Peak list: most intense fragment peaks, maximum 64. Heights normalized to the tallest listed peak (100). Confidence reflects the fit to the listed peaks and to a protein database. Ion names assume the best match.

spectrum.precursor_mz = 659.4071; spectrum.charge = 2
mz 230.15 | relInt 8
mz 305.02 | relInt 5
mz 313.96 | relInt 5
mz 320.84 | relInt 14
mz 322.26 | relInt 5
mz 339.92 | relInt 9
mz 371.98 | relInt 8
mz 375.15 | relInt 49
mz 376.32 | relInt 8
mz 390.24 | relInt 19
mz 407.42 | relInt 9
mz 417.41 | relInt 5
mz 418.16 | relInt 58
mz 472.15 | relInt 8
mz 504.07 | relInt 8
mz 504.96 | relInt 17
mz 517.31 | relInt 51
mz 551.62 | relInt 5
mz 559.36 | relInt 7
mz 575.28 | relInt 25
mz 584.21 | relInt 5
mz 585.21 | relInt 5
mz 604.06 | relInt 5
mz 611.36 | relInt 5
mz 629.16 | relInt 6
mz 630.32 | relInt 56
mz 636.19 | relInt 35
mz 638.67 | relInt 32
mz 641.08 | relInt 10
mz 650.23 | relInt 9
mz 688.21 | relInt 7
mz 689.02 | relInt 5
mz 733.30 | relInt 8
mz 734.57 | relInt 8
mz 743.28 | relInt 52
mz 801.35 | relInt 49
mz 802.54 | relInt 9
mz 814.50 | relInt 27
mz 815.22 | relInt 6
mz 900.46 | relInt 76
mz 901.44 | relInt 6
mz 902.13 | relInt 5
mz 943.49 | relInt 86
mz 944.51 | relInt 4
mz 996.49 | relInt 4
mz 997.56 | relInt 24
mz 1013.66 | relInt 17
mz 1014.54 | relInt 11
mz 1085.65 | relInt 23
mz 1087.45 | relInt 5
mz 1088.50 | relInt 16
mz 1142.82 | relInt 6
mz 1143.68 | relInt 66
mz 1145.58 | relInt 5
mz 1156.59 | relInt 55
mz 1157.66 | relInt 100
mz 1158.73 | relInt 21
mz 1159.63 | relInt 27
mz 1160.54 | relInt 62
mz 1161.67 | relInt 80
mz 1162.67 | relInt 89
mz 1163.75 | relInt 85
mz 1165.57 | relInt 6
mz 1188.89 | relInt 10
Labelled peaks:
b(6): 943.49
y(8): 900.46
b(8): 1143.68
b(1): 418.16
b(3): 630.32
b(4): 743.28
b(2): 517.31
y(3): 375.15
y(7): 801.35
b(5): 814.50
y(5): 575.28
a(1): 390.24
y(7) 13C: 802.54
precursor-H2O 2+: 650.23
y(3) 13C: 376.32
y(4): 504.07
y(6): 688.21
y(8) 13C: 901.44
b(6) 13C: 944.51
b(7)-H2O: 996.49
Proposed sequence: [+304.2054]-LVLLAEAER (almost certain, 99%)
Modified residues: an iTRAQ 8-plex tag on the N-terminus
Elemental formula: C52[13C]7H104N15[15N]O17
Precursor error: +2.0 ppm
Share of listed intensity explained: 43%
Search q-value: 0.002
Neutral mass: 1316.800 Da
Residues the ladder does not order: A7-E8

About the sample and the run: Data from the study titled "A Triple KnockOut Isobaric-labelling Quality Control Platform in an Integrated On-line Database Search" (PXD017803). The origin of the sample is Saccharomyces cerevisiae. Digestion of the proteins employed trypsin. Ions fragmented via CID. Fragments were measured at unit resolution, so match them within 0.5 m/z.